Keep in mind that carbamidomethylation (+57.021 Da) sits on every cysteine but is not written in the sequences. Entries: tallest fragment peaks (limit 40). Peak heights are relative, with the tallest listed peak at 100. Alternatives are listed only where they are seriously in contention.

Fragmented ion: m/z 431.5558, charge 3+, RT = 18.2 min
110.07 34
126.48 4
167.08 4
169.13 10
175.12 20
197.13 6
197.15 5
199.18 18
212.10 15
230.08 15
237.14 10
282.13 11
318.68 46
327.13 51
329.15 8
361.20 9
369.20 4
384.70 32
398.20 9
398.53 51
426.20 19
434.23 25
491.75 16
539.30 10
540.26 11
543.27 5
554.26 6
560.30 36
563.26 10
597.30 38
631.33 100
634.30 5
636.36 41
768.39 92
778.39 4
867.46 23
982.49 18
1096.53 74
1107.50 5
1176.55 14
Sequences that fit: {"VPNDVHAQAWR": "secure"}
Mods: none; Precursor error: +2.6 ppm; Matched intensity: 82%; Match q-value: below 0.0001; Taxon: Sordaria macrospora; Stretches of unproven order: Q8-A9
What each peak is:
- Imm-H, 110.07
- a_2, 169.13
- y_1, 175.12
- b_2, 197.13
- internal-PN, 212.10
- internal-ND, 230.08
- internal-VH, 237.14
- internal-PND, 327.13
- internal-NDV, 329.15
- y_2, 361.20
- y_6²⁺, 384.70
- a_4, 398.20
- y_10³⁺, 398.53
- b_4, 426.20
- y_7²⁺, 434.23
- y_8²⁺, 491.75
- y_9-NH3²⁺, 540.26
- y_4-NH3, 543.27
- y_4, 560.30
- internal-PNDVH, 563.26
- y_10²⁺, 597.30
- y_5, 631.33
- y_6, 768.39
- y_7, 867.46
- y_8, 982.49
- y_9, 1096.53
- y_10-NH3, 1176.55

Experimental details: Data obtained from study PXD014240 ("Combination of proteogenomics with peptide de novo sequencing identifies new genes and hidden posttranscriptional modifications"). In terms of species, the sample is from Sordaria macrospora. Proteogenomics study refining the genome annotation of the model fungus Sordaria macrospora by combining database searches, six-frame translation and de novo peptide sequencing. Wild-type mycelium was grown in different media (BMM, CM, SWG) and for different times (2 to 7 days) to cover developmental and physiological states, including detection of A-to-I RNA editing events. Enzyme: trypsin.